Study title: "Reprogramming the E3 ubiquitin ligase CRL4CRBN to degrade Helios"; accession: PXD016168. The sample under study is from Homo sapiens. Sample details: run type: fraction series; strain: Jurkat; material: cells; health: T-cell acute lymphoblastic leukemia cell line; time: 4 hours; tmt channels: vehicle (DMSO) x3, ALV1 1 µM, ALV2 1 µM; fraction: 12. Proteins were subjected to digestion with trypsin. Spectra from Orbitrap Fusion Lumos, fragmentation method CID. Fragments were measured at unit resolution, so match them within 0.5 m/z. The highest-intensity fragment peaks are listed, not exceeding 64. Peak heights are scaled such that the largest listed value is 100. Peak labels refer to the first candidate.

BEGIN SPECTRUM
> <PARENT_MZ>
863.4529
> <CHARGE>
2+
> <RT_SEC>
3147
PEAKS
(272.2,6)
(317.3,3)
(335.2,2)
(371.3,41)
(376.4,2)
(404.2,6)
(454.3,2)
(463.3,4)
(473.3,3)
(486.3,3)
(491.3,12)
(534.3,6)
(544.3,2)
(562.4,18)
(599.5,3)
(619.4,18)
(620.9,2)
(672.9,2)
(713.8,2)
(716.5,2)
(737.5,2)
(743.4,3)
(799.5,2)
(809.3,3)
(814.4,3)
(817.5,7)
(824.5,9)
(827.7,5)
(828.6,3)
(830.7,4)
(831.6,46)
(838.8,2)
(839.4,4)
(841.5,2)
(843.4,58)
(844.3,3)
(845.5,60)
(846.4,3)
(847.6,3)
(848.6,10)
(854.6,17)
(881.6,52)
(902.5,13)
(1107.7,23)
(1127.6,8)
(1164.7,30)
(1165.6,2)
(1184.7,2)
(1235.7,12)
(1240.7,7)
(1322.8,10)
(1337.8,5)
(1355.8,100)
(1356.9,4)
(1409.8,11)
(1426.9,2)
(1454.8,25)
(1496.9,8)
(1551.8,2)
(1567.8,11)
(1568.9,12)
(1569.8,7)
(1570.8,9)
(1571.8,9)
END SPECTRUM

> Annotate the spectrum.
y2+ (272.2); b1+ (317.3); y3+ (371.3); a2+ (376.4); b2+ (404.2); a3+ (463.3); b3-H2O+ (473.3); y4+ (486.3); b3+ (491.3); a4+ (534.3); b4-H2O+ (544.3); b4+ (562.4); y5+ (599.5); b5+ (619.4); b6+ (716.5); a7+ (817.5); y7+ (824.5); b7+ (845.5); b7+ 13C (846.4); precursor-H2O++ (854.6); y8+ (881.6); b8+ (902.5); y10+ (1107.7); b10+ (1127.6); y11+ (1164.7); y11+ 13C (1165.6); y12+ (1235.7); b11+ (1240.7); y13+ (1322.8); b12-H2O+ (1337.8); b12+ (1355.8); b12+ 13C (1356.9); y14+ (1409.8); a13+ (1426.9); b13+ (1454.8); b14+ (1551.8)

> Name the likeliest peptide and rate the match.
[+229.1629]-SSSAGPEGPQLDVPR
Est. probability: 0.99
Competing matches: n/a

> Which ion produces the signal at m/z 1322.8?
The ion y13+ gives the peak at m/z 1322.8; it corresponds to the last 13 residues (SAGPEGPQLDVPR), charge 1+.

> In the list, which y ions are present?
y2, y3, y4, y5, y7, y8, y10, y11, y12, y13 and y14.